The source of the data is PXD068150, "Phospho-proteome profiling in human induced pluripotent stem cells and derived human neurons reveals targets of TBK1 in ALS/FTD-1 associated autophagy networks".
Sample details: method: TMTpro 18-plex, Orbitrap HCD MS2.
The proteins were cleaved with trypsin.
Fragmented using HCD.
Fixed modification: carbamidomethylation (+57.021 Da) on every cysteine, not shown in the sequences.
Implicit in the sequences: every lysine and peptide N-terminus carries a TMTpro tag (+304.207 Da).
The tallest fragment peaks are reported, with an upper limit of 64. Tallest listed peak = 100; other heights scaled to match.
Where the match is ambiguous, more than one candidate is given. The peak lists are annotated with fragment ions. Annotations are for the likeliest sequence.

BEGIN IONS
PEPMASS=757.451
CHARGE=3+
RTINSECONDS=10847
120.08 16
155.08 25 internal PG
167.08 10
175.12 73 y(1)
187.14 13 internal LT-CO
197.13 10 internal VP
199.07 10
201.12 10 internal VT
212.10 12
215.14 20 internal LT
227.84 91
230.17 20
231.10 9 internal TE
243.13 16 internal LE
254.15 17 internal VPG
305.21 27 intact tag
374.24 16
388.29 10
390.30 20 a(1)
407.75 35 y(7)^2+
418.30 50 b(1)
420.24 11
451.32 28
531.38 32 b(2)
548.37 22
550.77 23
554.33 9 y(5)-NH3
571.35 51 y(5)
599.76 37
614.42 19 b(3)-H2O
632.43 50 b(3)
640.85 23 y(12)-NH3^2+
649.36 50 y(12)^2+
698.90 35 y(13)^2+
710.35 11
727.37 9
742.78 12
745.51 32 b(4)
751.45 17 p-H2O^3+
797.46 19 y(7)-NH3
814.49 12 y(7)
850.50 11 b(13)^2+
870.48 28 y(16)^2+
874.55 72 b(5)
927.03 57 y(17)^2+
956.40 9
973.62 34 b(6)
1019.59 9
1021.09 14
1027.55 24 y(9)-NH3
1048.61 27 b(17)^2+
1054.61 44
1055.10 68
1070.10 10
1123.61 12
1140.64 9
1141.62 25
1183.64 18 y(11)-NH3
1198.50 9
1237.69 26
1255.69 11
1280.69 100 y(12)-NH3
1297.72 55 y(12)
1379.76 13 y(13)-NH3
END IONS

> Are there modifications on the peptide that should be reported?
No, there is none to report.

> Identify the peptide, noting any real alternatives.
LLTLEVPGVTESRPSVLR
Chance of being right: 99%

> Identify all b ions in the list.
b1, b2, b3, b4, b5, b6, b13 and b17.

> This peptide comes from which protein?
Helicase MOV-10 (MOV10, Q9HCE1), residues 376 to 393.